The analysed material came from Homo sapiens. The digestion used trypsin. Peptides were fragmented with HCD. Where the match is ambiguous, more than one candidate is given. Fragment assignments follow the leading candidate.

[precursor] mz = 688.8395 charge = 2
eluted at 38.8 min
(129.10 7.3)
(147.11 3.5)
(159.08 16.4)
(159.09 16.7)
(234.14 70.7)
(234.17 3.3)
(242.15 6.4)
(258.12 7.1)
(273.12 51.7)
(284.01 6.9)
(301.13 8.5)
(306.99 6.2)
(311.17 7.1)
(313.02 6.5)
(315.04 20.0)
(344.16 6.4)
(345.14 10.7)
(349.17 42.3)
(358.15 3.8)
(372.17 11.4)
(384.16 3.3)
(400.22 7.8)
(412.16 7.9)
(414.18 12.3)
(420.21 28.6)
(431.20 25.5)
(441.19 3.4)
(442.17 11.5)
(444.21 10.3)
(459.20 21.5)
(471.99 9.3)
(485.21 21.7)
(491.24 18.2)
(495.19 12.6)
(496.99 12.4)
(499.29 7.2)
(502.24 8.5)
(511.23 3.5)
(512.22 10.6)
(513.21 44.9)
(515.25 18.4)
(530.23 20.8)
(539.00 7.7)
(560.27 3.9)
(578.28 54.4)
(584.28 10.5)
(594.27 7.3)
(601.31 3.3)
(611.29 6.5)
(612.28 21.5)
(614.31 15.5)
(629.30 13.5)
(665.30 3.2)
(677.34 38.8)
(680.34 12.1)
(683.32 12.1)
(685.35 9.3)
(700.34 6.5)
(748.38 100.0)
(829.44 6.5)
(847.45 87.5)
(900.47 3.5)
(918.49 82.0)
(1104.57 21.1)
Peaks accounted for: [(147.11, "y1"), (234.14, "y2"), (349.17, "y3"), (420.21, "y4"), (491.24, "y5"), (578.28, "y6"), (677.34, "y7"), (748.38, "y8"), (847.45, "y9"), (918.49, "y10"), (1104.57, "y11"), (159.08, "b2"), (273.12, "b3"), (459.20, "b4"), (530.23, "b5"), (629.30, "b6"), (700.34, "b7"), (129.10, "y1-H2O"), (560.27, "y6-H2O"), (829.44, "y9-H2O"), (900.47, "y10-H2O"), (441.19, "b4-H2O"), (442.17, "b4-NH3"), (512.22, "b5-H2O"), (513.21, "b5-NH3"), (611.29, "b6-H2O"), (612.28, "b6-NH3"), (683.32, "b7-NH3"), (431.20, "a4"), (502.24, "a5"), (601.31, "a6"), (242.15, "int(AVA)"), (258.12, "int(WA)"), (301.13, "int(NW)"), (345.14, "int(SAAN[+0.9840])"), (358.15, "int(GNW)"), (372.17, "int(NWA)"), (159.09, "imm W")]
Peptide: TGNWAVAVSAAN[+0.9840]SK
Probability: 99%
Theoretical neutral mass: 1375.6732 Da | Precursor error: -6.3 ppm | Matched intensity: 79% | Cleavages seen: 12 of 13 | Protein match: Interleukin-12 receptor subunit beta-2 (IL12RB2, Q99665) | Position in protein: 390-403 | Species: Homo sapiens | Precursor neutral mass: 1375.664 Da | Order not fixed by the main ion series: T1-G2